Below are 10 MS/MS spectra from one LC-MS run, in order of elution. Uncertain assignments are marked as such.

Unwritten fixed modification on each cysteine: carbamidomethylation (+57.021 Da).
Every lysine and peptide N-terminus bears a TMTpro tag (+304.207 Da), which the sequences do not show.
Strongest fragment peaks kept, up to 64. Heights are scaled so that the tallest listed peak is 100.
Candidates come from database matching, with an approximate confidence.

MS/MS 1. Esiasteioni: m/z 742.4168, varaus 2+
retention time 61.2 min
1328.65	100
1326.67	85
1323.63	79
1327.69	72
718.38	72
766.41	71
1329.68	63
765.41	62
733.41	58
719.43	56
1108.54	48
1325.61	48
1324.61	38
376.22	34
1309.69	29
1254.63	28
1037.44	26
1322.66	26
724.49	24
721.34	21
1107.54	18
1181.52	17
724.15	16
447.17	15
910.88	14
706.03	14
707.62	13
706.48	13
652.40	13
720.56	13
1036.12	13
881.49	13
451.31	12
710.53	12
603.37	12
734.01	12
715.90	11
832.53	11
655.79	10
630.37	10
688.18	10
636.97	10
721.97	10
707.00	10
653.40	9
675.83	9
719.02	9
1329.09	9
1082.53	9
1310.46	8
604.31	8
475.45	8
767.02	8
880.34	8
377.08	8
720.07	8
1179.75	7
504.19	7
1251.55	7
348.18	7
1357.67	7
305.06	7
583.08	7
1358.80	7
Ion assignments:
652.40 → y5
765.41 → y6 +L
880.34 → y7 +D
1107.54 → y10 +AGV
376.22 → b1 +A
447.17 → b2 +A
504.19 → b3 +G
603.37 → b4 +V
718.38 → b5 +D
348.18 → a1
377.08 → b1+i
Likeliest peptide: AAGVDLSYVQR with an M+1 precursor
Probability: 95%
Alternative assignments: none

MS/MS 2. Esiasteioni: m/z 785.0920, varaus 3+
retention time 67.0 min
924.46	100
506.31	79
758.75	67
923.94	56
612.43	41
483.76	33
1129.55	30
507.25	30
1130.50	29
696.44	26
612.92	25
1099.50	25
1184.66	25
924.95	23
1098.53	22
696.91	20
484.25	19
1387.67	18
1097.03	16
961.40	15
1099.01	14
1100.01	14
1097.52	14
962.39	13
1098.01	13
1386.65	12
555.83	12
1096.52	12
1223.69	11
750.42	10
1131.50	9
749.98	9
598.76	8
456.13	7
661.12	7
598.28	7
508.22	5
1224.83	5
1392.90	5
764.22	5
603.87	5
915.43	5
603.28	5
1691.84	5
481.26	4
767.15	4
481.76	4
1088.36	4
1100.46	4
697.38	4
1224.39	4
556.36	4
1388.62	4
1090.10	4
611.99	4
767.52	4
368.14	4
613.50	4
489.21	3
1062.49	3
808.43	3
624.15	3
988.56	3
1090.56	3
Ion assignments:
506.31 → y4
961.40 → y8
481.26 → y8(2+)
1129.55 → y10 +PA
1386.65 → y13 +GSL
483.76 → b4(2+)
555.83 → b6(2+) +GS
1223.69 → b7 +L
612.43 → b7(2+)
661.12 → b8(2+) +P
696.44 → b9(2+) +A
924.46 → b13(2+)
489.21 → y4-17
603.28 → y5-18
507.25 → y4+i
Likeliest peptide: GKGDGSLPAPGWDPAYR with an M+1 precursor
Probability: 90%
Alternative assignments: none

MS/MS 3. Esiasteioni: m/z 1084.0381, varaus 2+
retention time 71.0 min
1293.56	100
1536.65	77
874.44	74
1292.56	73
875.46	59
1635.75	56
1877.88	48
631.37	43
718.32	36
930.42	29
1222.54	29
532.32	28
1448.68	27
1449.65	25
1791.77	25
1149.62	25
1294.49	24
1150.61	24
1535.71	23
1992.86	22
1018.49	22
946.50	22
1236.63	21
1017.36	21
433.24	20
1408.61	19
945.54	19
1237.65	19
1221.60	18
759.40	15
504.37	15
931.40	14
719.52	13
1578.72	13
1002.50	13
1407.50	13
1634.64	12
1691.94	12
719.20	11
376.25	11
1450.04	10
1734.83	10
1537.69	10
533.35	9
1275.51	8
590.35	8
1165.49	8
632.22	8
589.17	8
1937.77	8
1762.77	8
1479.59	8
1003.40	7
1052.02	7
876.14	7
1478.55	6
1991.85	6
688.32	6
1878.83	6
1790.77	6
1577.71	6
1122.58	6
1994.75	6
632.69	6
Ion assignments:
589.17 → y5
718.32 → y6 +E
930.42 → y8 +PD
1017.36 → y9 +S
1221.60 → y11 +GF
1292.56 → y12 +A
1407.50 → y13 +D
1478.55 → y14 +A
1535.71 → y15 +G
1634.64 → y16 +V
1790.77 → y18 +GV
376.25 → b1 +A
433.24 → b2 +G
532.32 → b3 +V
631.37 → b4 +V
688.32 → b5 +G
759.40 → b6 +A
874.44 → b7 +D
945.54 → b8 +A
1002.50 → b9 +G
1149.62 → b10 +F
1236.63 → b11 +S
1448.68 → b13 +PD
1577.71 → b14 +E
1991.85 → b18
1275.51 → y12-17
504.37 → a3
533.35 → b3+i
632.22 → b4+i
719.20 → y6+i
931.40 → y8+i
1003.40 → b9+i
1237.65 → b11+i
1449.65 → b13+i
Likeliest peptide: AGVVGADAGFSPDELADDR with an M+1 precursor
Probability: 99%
Alternative assignments: none

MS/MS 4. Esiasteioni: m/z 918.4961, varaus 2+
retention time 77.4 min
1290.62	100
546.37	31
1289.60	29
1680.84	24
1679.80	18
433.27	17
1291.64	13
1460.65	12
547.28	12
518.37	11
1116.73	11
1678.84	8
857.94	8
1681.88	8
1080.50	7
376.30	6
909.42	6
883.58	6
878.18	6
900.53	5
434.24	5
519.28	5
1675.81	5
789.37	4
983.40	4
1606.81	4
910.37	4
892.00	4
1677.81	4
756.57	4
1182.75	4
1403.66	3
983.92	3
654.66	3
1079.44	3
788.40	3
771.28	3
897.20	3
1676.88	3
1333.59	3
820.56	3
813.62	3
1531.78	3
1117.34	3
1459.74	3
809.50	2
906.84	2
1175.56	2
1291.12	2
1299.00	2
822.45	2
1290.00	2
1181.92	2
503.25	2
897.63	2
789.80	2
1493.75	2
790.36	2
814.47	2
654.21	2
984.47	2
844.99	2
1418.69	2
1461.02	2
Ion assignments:
503.25 → y4
909.42 → y8
1079.44 → y10 +GL
1289.60 → y12 +PL
1459.74 → y14 +GI
376.30 → b1 +A
433.27 → b2 +G
546.37 → b3 +I
756.57 → b5 +PL
813.62 → b6 +G
1175.56 → y11-17
518.37 → a3
434.24 → b2+i
547.28 → b3+i
910.37 → y8+i
Likeliest peptide: AGIPLGLGGYECAPR with an M+1 precursor
Probability: 99%
Alternative assignments: none

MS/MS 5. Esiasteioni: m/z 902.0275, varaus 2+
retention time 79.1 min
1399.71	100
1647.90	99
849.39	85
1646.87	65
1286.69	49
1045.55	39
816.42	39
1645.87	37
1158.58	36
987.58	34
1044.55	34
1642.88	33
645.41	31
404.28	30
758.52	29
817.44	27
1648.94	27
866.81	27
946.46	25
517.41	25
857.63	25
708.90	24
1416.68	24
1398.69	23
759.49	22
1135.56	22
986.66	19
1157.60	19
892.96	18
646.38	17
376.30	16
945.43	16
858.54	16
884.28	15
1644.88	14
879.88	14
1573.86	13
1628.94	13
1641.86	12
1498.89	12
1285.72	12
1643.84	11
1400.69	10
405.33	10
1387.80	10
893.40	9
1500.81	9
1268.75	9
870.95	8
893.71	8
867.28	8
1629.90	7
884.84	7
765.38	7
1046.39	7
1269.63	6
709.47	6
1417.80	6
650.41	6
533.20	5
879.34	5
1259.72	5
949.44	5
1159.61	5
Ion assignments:
817.44 → y7
946.46 → y8 +E
1045.55 → y9 +V
1158.58 → y10 +I
1286.69 → y11 +Q
1399.71 → y12 +L
404.28 → b1 +V
517.41 → b2 +L
645.41 → b3 +Q
758.52 → b4 +I
857.63 → b5 +V
986.66 → b6 +E
1259.72 → b9 +GTN(+0.98)
1387.80 → b10 +Q
1500.81 → b11 +I
1628.94 → b12 +Q
1268.75 → y11-18
376.30 → a1
892.96 → precursor-18(2+)
405.33 → b1+i
646.38 → b3+i
858.54 → b5+i
1046.39 → y9+i
1159.61 → y10+i
1400.69 → y12+i
1629.90 → b12+i
Likeliest peptide: VLQIVEGTN(+0.98)QIQR
Probability: 70%
Alternative assignments: VLQIVEGTNQIQR with an M+1 precursor - 10%; VLQ(+0.98)IVEGTNQIQR - 5%; VLQIVEGTNQ(+0.98)IQR - 5%

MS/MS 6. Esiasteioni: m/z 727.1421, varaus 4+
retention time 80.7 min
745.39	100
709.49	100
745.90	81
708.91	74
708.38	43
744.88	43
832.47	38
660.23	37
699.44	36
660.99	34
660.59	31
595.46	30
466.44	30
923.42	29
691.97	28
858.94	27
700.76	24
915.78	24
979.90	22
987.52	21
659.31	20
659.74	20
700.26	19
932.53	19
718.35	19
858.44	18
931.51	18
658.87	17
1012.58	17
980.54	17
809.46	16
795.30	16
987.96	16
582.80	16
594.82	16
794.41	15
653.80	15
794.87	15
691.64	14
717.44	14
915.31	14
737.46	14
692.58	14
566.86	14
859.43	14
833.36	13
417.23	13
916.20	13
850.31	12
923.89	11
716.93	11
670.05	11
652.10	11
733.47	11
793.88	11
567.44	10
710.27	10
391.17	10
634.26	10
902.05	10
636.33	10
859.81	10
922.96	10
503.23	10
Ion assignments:
660.23 → y12(2+)
745.39 → y14(2+) +GL
794.41 → y15(2+) +V
858.44 → y16(2+) +Q
922.96 → y17(2+) +E
733.47 → b4
832.47 → b5 +V
931.51 → b6 +V
833.36 → b5+i
Likeliest peptide: LADEVVQEQVGLPGAEDPEHVVLR with an M+2 precursor
Probability: 85%
Alternative assignments: none

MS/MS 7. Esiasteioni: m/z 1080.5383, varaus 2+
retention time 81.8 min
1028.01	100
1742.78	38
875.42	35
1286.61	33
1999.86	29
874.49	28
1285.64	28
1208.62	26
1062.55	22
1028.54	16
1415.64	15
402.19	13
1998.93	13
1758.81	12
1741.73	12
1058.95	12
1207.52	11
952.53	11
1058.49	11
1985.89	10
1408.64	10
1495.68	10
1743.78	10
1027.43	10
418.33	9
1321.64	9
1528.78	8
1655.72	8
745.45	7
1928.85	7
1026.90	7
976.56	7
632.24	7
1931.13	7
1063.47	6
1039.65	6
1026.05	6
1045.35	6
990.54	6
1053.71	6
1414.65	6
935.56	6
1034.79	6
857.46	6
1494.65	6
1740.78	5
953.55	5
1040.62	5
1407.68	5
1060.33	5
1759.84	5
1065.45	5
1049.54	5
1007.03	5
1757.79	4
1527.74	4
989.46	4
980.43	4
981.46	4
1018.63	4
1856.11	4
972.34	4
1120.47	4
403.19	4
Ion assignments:
402.19 → y4
632.24 → y6 +TE
745.45 → y7 +I
874.49 → y8 +E
989.46 → y9 +D
1120.47 → y10 +M
1207.52 → y11 +S
1407.68 → y13 +SL
1494.65 → y14 +S
1741.73 → y16 +SC
418.33 → b1 +L
952.53 → b6
1039.65 → b7 +S
1285.64 → b9 +MD
1414.65 → b10 +E
1527.74 → b11 +I
1757.79 → b13 +TE
857.46 → y8-17
1740.78 → b13-17
403.19 → y4+i
953.55 → b6+i
1040.62 → b7+i
Likeliest peptide: LSCSSLSMDEITEGIGR with an M+1 precursor
Probability: 99%
Alternative assignments: none

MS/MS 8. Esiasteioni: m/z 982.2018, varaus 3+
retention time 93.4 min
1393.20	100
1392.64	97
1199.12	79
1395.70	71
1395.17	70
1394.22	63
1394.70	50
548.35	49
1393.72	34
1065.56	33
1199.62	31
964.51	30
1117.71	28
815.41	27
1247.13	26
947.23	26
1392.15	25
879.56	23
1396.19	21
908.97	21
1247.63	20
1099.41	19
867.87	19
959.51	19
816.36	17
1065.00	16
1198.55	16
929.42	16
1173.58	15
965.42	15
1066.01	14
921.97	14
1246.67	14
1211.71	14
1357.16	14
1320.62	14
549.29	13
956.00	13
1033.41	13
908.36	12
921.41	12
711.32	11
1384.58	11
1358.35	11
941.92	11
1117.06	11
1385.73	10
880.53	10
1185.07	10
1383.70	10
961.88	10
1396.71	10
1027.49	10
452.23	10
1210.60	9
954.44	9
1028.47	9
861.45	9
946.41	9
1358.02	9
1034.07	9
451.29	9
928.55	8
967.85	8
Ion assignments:
451.29 → y1 +K
548.35 → y2 +P
711.32 → y3 +Y
879.56 → y5 +PA
1210.60 → y8 +PAY
959.51 → y14(2+)
1065.56 → y16(2+) +LV
1173.58 → y18(2+) +TD
1246.67 → y19(2+) +F
452.23 → b1 +F
815.41 → b4 +FTD
928.55 → b5 +L
1027.49 → b6 +V
1199.62 → b8 +AT
867.87 → b12(2+)
1033.41 → b15(2+) +PAY
1117.06 → b17(2+) +PA
1198.55 → b18(2+) +Y
1247.63 → b19(2+) +P
861.45 → y5-18
549.29 → y2+i
816.36 → b4+i
880.53 → y5+i
Likeliest peptide: FFTDLVATTNYRPAYPAYPK with an M+1 precursor
Probability: 90%
Alternative assignments: FFTDLVATTN(+0.98)YRPAYPAYPK - 10%

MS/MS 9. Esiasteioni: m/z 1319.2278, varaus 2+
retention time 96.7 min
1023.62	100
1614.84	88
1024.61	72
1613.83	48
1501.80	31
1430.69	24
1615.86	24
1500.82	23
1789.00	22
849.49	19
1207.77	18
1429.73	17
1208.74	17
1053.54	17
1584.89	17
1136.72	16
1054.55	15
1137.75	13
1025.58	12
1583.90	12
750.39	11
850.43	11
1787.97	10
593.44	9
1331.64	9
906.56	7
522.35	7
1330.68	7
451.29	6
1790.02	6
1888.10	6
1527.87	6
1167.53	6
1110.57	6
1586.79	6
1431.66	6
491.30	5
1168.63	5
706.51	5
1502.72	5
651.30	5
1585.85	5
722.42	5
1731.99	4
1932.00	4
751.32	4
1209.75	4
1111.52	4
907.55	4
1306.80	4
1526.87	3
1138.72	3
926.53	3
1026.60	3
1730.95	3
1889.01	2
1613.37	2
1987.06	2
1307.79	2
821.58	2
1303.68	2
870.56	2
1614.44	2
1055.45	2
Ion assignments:
451.29 → y1 +K
522.35 → y2 +A
593.44 → y3 +A
706.51 → y4 +L
926.53 → y6 +GY
1023.62 → y7 +P
1136.72 → y8 +L
1207.77 → y9 +A
1306.80 → y10 +V
1526.87 → y12 +GY
1583.90 → y13 +G
1730.95 → y14 +F
1787.97 → y15 +G
491.30 → b2 +AD
651.30 → b3 +C
750.39 → b4 +V
849.49 → b5 +V
906.56 → b6 +G
1053.54 → b7 +F
1110.57 → b8 +G
1167.53 → b9 +G
1330.68 → b10 +Y
1429.73 → b11 +V
1500.82 → b12 +A
1613.83 → b13 +L
722.42 → a4
821.58 → a5
751.32 → b4+i
850.43 → b5+i
907.55 → b6+i
1024.61 → y7+i
1111.52 → b8+i
1137.75 → y8+i
1208.74 → y9+i
1307.79 → y10+i
Likeliest peptide: ADCVVGFGGYVALPGYLAAK with an M+1 precursor
Probability: 99%
Alternative assignments: none

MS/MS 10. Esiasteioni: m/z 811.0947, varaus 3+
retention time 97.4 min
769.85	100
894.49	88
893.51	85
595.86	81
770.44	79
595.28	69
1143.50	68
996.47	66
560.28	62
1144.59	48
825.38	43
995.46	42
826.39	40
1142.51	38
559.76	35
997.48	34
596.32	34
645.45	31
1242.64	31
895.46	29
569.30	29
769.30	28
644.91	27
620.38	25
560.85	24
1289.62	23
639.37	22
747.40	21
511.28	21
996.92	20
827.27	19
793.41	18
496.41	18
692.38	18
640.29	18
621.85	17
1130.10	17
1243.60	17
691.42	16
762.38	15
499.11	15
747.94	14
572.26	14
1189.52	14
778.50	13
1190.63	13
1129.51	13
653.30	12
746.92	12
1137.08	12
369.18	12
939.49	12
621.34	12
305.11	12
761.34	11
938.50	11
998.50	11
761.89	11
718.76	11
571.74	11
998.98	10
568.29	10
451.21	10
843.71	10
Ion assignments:
369.18 → y3 +GHR
511.28 → y5 +AA
639.37 → y6 +Q
825.38 → y7 +W
938.50 → y8 +I
995.46 → y9 +G
1142.51 → y10 +F
572.26 → y10(2+)
769.85 → y15(2+)
620.38 → b3 +MAI
691.42 → b4 +A
778.50 → b5 +S
893.51 → b6 +D
1189.52 → b10
595.28 → b10(2+)
644.91 → b11(2+) +V
746.92 → b13(2+) +FG
996.47 → b17(2+)
Likeliest peptide: MAIASDPAGAVFGIWQAAGHR with an M+1 precursor
Probability: 95%
Alternative assignments: none

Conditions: The sample derives from Streptomyces formicae. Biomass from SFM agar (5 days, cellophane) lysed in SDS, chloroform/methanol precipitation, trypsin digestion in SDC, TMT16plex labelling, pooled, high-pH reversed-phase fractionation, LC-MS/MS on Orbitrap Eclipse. The sample: material: whole-cell biomass; medium: SFM agar; time: 5 days growth. Digest: trypsin. MS instrument: Orbitrap Eclipse | fragmentation: CID. MS2 resolution: low (0.5 m/z tolerance).